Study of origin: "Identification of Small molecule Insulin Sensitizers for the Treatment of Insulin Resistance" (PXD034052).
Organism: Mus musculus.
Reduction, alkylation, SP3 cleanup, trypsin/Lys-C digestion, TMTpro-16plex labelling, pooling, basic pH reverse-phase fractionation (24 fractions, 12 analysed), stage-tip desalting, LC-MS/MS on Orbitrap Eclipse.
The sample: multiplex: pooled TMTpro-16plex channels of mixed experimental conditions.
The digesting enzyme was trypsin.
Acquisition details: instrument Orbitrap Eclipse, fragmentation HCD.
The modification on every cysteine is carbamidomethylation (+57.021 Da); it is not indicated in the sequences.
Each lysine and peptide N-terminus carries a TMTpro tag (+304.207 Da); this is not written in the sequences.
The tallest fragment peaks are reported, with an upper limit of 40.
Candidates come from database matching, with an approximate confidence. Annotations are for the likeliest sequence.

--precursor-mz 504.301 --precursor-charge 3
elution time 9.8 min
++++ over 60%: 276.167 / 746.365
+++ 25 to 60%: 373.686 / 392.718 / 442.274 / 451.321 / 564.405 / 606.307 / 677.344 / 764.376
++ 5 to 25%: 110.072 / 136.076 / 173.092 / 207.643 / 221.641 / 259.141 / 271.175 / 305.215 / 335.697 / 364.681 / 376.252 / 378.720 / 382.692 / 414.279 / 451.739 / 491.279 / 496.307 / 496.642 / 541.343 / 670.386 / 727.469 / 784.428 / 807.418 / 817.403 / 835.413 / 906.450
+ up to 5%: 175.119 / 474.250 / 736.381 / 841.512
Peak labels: 451.32 y1+; 564.41 y2+; 727.47 y3+; 841.51 y4+; 442.27 b1+; 221.64 b1++; 541.34 b2+; 271.18 b2++; 670.39 b3+; 335.70 b3++; 784.43 b4+; 392.72 b4++; 474.25 b5++; 414.28 a1+; 110.07 imm(H); 136.08 imm(Y); 305.22 tag ion
Peptide candidates: {"HVENYLK": "secure, 99%"}
PTMs: only the fixed ones | Chemical formula: C57[13C]14H113N13[15N]4O18 | Monoisotopic mass: 1509.8801 Da | Backbone bonds with an ion: 6 of 6 | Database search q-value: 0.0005 | Organism: Mus musculus | Observed mass: 1509.881 Da | Order not fixed by the main ion series: none